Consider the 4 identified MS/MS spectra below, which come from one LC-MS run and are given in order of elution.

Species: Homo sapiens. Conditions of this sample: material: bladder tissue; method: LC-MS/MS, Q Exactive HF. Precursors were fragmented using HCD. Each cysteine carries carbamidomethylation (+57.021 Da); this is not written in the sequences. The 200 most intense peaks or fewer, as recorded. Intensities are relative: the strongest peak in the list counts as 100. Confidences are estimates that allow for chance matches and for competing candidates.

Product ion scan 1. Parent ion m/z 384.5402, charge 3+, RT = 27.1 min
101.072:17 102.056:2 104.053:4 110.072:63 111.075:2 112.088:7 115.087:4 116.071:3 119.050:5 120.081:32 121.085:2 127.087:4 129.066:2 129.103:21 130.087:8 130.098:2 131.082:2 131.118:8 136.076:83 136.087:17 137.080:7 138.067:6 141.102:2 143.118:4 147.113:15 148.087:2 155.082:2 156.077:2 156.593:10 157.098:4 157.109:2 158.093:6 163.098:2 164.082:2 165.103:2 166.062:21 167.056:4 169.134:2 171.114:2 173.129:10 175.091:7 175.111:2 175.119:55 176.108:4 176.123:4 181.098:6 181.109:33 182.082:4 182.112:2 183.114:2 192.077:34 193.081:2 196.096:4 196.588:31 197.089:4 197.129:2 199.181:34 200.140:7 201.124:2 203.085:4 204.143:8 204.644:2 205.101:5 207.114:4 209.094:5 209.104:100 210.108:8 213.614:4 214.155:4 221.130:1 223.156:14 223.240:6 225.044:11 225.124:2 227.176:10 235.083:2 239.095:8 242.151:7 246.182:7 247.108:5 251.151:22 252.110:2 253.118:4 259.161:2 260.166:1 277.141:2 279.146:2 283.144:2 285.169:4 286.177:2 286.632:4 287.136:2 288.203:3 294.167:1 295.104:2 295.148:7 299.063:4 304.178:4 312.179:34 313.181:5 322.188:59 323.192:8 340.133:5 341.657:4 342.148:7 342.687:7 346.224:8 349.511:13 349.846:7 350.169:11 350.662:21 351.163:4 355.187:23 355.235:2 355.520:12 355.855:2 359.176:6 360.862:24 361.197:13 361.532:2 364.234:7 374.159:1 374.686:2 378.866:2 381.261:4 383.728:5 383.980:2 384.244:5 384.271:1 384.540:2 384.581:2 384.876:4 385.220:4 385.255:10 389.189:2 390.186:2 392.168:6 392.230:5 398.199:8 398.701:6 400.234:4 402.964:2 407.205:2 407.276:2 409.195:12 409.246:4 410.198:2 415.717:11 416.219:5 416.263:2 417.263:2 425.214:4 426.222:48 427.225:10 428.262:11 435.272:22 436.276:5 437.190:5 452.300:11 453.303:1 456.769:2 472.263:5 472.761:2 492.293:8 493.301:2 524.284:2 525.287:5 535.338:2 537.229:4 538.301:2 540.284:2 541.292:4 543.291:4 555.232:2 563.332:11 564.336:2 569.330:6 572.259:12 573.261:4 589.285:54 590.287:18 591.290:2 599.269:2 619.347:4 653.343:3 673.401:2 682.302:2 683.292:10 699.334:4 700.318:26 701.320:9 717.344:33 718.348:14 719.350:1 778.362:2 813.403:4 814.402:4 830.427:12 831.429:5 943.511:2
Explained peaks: y1 +R (175.119), y2 +H (312.179), y2^2 (156.593), y3 +N (426.222), y3^2 (213.614), y4 +Y (589.285), y4^2 (295.148), y5 +Q (717.344), y5^2 (359.176), y6 +L (830.427), y6^2 (415.717), y7 +L (943.511), y7^2 (472.263), y8^3 +H (360.862), b2 +AH (209.104), b3 +L (322.188), b4 +L (435.272), b5 +Q (563.332), y1-H2O (157.109), y1-NH3 (158.093), y2-H2O (294.167), y3-NH3 (409.195), y3-NH3^2 (205.101), y4-NH3 (572.259), y4-NH3^2 (286.632), y5-NH3 (700.318), y5-NH3^2 (350.662), y6-NH3 (813.403), y6-NH3^2 (407.205), b3-H2O (304.178), b6-NH3^2 (355.187), a2 (181.109), a4 (407.276), a5 (535.338), prec-NH3^3 (378.866), prec^3 (384.540), internal-LL-CO (199.181), internal-LQ-CO (214.155), internal-HL-CO (223.156), internal-LL (227.176), internal-LQ (242.151), internal-HL (251.151), internal-NH (252.110), internal-LLQ (355.235), internal-HLL (364.234), internal-HLLQ (492.293), imm Q (101.072), imm H (110.072), imm R-NH3 (112.088), imm Y (136.076), imm H 13C (111.075), imm Y 13C (137.080), y1 13C (176.123), a2 13C (182.112), b2 13C (210.108), y4-NH3^2 13C (287.136), y2 13C (313.181), b3 13C (323.192), y5-NH3^2 13C (351.163), y8^3 13C (361.197), y8^3 13C2 (361.532), y3-NH3 13C (410.198), y6^2 13C (416.219), y3 13C (427.225), b4 13C (436.276), y7^2 13C (472.761), internal-HLLQ 13C (493.301), b5 13C (564.336), y4-NH3 13C (573.261), y4 13C (590.287), y4 13C2 (591.290), y5-NH3 13C (701.320), y5 13C (718.348), y5 13C2 (719.350), y6-NH3 13C (814.402), y6 13C (831.429)
Suggested sequence: AHLLQYNHR
Est. probability: 0.99
Alternatives: none

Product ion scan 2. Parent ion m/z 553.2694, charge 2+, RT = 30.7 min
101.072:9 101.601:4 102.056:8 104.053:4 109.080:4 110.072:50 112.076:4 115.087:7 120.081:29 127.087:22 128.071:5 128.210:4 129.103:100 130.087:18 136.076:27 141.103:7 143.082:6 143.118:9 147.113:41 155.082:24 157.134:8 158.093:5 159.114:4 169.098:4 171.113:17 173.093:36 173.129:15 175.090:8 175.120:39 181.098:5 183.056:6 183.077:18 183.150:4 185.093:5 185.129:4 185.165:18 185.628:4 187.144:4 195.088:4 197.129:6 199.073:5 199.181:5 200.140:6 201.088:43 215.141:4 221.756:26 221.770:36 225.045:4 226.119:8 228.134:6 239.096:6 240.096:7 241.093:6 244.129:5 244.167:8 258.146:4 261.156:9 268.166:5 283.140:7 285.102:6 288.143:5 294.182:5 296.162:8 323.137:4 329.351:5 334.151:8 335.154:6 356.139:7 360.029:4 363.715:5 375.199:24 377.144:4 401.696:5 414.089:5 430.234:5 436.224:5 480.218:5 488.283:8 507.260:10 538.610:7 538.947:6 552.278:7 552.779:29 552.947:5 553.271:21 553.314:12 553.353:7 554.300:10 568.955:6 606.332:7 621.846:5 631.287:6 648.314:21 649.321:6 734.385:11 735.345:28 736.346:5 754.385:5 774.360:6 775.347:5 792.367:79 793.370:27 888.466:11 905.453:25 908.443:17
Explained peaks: y1 +K (147.113), y2 +N (261.156), y3 +N (375.199), y4 +L (488.283), y5 +C (648.314), y6 +S (735.345), y7 +G (792.367), y8 +L (905.453), b2 +EA (201.088), y1-H2O (129.103), y1-NH3 (130.087), y2-NH3 (244.129), y5-NH3 (631.287), y7-H2O (774.360), y7-NH3 (775.347), b2-H2O (183.077), b3-H2O (296.162), a1 (102.056), a2 (173.093), prec^2 (553.271), internal-LGS (258.146), y5 13C (649.321), y6 13C (736.346), y7 13C (793.370)
Suggested sequence: EALGSCLNNK
Est. probability: 0.99
Alternatives: none

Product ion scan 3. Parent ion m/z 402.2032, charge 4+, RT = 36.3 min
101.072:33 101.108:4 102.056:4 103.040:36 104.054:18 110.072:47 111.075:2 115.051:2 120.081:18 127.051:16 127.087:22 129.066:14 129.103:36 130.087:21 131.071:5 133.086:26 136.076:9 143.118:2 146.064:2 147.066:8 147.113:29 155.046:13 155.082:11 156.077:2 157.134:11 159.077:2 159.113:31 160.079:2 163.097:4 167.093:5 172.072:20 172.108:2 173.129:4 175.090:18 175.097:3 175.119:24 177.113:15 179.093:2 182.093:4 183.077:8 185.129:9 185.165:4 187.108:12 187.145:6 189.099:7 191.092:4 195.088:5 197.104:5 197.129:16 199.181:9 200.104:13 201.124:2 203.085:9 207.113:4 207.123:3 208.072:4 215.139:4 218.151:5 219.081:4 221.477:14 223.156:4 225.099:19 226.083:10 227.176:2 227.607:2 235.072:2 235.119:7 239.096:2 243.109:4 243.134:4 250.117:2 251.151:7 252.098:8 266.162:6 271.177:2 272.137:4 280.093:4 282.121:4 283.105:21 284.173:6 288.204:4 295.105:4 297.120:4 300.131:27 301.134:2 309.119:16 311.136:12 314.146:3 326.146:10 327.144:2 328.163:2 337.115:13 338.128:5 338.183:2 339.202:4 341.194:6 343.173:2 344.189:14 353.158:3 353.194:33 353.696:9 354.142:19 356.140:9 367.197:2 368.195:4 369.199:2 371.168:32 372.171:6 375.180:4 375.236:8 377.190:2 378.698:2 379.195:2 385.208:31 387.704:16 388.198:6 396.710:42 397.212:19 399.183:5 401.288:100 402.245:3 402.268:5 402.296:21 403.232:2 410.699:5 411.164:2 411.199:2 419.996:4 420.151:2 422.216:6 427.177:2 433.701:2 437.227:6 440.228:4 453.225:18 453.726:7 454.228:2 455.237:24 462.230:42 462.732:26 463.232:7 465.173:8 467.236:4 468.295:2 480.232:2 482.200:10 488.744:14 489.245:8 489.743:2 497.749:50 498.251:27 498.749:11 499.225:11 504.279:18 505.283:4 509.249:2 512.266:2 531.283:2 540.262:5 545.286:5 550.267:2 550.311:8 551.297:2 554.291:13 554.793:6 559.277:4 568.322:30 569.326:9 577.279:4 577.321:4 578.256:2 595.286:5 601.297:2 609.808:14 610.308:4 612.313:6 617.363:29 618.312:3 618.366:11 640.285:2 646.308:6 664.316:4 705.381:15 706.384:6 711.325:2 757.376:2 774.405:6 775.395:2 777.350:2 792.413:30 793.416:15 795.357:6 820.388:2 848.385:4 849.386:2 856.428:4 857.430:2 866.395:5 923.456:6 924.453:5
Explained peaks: y1 +K (147.113), y2 +H (284.173), y3 +G (341.194), y4 +N (455.237), y5 +L (568.322), y6 +H (705.381), y6^2 (353.194), y7 +S (792.413), y7^2 (396.710), y8 +M (923.456), y8^2 (462.230), y9^2 +A (497.749), y10^2 +L (554.291), b2 +GN (172.072), b3 +Q (300.131), b4 +A (371.168), b5 +Q (499.225), b6 +L (612.313), y1-H2O (129.103), y1-NH3 (130.087), y2-H2O (266.162), y4-H2O (437.227), y5-NH3 (551.297), y7-H2O (774.405), y7-H2O^2 (387.704), y7-NH3^2 (388.198), y8-H2O^2 (453.225), y9-H2O^2 (488.744), y10-H2O^2 (545.286), y11-NH3^2 (609.808), b2-NH3 (155.046), b3-H2O (282.121), b3-NH3 (283.105), b4-H2O (353.158), b4-NH3 (354.142), b5-NH3 (482.200), b6-NH3 (595.286), a3 (272.137), a4 (343.173), internal-LA-CO (157.134), internal-GH-CO (167.093), internal-QA-CO (172.108), internal-AM-CO (175.090), internal-LA (185.129), internal-GH (195.088), internal-SH-CO (197.104), internal-QA (200.104), internal-AM (203.085), internal-MS (219.081), internal-HL-CO (223.156), internal-SH (225.099), internal-NQ (243.109), internal-HL (251.151), internal-NQA (314.146), internal-QAQ (328.163), internal-MSH-H2O (338.128), internal-SHL (338.183), internal-MSH (356.140), internal-HLNG (422.216), internal-AMSH (427.177), imm Q (101.072), imm K (101.108), imm M (104.054), imm H (110.072), imm H 13C (111.075), b3 13C (301.134), y6^2 13C (353.696), b4 13C (372.171), y7^2 13C (397.212), y8-H2O^2 13C (453.726), y8-H2O^2 13C2 (454.228), y8^2 13C (462.732), y8^2 13C2 (463.232), y9-H2O^2 13C (489.245), y9-H2O^2 13C2 (489.743), y9^2 13C (498.251), y9^2 13C2 (498.749), y10^2 13C (554.793), y5 13C (569.326), y11-NH3^2 13C (610.308), y6 13C (706.384), y7 13C (793.416), y8 13C (924.453)
Suggested sequence: GNQAQLAMSHLNGHK
Est. probability: 0.99
Alternatives: none

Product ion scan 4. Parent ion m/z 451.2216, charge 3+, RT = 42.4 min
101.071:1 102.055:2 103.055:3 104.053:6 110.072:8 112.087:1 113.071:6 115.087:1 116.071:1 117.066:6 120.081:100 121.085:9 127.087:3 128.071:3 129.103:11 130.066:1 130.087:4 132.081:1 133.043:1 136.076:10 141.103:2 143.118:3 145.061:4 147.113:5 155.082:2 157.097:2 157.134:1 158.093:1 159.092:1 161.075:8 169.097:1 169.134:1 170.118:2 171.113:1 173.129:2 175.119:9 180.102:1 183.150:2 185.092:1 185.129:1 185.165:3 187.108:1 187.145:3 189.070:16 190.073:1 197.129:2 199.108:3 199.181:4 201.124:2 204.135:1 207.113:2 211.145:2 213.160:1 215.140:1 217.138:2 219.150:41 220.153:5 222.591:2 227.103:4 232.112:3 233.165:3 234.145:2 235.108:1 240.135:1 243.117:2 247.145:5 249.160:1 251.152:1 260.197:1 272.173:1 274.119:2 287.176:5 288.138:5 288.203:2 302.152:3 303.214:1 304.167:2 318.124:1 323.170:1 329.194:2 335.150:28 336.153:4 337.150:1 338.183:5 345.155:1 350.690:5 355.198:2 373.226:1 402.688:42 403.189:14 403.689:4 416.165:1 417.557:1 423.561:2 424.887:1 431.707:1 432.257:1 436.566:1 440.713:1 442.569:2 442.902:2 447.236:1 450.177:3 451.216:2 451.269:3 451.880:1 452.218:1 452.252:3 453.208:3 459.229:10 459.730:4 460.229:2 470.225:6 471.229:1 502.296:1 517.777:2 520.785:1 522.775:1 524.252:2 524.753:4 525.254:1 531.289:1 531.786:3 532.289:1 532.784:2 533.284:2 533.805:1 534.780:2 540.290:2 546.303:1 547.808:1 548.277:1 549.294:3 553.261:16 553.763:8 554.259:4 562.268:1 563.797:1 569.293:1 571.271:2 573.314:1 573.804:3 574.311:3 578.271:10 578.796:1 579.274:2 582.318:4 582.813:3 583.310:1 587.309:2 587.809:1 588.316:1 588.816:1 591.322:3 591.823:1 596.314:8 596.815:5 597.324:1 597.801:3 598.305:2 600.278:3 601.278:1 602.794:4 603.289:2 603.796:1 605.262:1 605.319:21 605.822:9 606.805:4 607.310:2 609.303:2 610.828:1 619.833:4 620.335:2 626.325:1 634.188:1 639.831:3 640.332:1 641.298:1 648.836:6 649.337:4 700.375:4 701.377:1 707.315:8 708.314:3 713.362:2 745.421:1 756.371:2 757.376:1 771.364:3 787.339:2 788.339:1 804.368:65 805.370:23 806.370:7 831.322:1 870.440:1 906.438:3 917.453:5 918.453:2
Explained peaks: y1 +R (175.119), y2 +C (335.150), y4 +KD (578.271), y5 +E (707.315), y6 +P (804.368), y6^2 (402.688), y7 +L (917.453), y7^2 (459.229), y8^2 +M (524.753), y9^2 +G (553.261), y10^2 +V (602.794), b2 +FV (247.145), b3 +G (304.167), y1-NH3 (158.093), y2-NH3 (318.124), y5-H2O^2 (345.155), y6-NH3 (787.339), b7-H2O (756.371), a2 (219.150), internal-VG-CO (129.103), internal-VG (157.097), internal-GM-CO (161.075), internal-LP-CO (183.150), internal-GM (189.070), internal-PE-CO (199.108), internal-LP (211.145), internal-PE (227.103), internal-VGM (288.138), internal-GML (302.152), internal-PEK (355.198), internal-PEKD (470.225), internal-MLPE (471.229), imm E (102.055), imm M (104.053), imm R-NH3 (112.087), imm F (120.081), imm C(cam) (133.043), imm F 13C (121.085), internal-GM 13C (190.073), a2 13C (220.153), y2 13C (336.153), y6^2 13C (403.189), y6^2 13C2 (403.689), y7^2 13C (459.730), y7^2 13C2 (460.229), y8^2 13C (525.254), y9^2 13C (553.763), y4 13C (579.274), y5 13C (708.314), b7-H2O 13C (757.376), y6-NH3 13C (788.339), y6 13C (805.370), y6 13C2 (806.370), y7 13C (918.453)
Suggested sequence: FVGMLPEKDCR
Est. probability: 0.99
Alternatives: none